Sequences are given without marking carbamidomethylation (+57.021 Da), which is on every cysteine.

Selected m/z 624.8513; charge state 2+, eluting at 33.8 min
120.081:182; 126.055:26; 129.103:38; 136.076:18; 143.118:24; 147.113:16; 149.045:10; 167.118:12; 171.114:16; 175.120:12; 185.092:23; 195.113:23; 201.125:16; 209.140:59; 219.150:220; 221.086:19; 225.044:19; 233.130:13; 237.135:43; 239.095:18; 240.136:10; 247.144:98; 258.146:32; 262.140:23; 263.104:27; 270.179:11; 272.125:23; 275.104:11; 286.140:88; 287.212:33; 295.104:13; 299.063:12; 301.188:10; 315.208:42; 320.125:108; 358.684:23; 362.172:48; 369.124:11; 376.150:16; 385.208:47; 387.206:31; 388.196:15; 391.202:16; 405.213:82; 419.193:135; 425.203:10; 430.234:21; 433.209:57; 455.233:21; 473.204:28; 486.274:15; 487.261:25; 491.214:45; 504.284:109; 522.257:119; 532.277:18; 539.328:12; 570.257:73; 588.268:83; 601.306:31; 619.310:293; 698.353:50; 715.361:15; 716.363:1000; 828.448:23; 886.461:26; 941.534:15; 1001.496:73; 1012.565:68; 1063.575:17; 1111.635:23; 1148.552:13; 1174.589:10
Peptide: HVAILGDLQ[Deamidated]GPK (prob. 0.90)
Chemical formula: C56H93N15O17 | Monoisotopic mass: 1247.6874 Da | Precursor mass error: +0.5 ppm | Share of listed intensity explained: 8% | Bond coverage: 8 of 11 | Observed mass: 1247.688 Da | Residues whose order the peaks leave open: G6-L8, G10-P11
Peak identities: 129.103 is y1-H2O+; 147.113 is y1+; 209.140 is a2+; 237.135 is b2+; 301.188 is y3+; 430.234 is y4+; 715.361 is y7+; 828.448 is y8+; 941.534 is y9+; 1012.565 is y10+; 1111.635 is y11+

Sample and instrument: The digestion used trypsin. Fragment spectra were generated by HCD and measured on LTQ Orbitrap Elite.